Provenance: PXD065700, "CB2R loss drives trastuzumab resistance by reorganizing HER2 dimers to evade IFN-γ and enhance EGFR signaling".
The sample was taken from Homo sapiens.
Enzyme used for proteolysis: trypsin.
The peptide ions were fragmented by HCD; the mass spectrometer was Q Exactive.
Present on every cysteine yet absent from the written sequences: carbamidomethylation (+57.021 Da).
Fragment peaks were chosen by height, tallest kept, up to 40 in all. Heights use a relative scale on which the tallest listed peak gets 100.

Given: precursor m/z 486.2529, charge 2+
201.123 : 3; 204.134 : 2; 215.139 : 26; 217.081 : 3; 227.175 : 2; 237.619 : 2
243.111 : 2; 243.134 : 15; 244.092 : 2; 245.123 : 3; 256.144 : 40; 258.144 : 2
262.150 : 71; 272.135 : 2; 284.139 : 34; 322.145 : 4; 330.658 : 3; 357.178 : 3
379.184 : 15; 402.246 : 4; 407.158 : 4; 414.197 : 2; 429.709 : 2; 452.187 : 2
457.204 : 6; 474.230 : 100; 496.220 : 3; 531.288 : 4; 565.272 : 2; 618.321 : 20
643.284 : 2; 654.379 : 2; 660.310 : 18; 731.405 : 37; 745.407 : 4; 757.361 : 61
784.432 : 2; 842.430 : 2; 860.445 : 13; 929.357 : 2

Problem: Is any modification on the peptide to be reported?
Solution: Negative.

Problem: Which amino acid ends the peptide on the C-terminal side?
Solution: That is arginine (R).

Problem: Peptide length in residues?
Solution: Length: 8 residues.

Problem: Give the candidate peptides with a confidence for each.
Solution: ITPWPDSR
Certainty: confident, 99%

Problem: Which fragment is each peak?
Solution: 262.15: y2, 474.23: y4, 237.62: y4^2, 660.31: y5, 330.66: y5^2, 757.36: y6, 379.18: y6^2, 429.71: y7^2, 215.14: b2, 245.12: y2-NH3, 457.20: y4-NH3, 643.28: y5-NH3, 322.15: y5-NH3^2, 256.14: int PW-CO, 284.14: int PW, 496.22: int PWPD

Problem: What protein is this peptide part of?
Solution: Cannabinoid receptor 2 (CNR2, P34972), residues 346 to 353.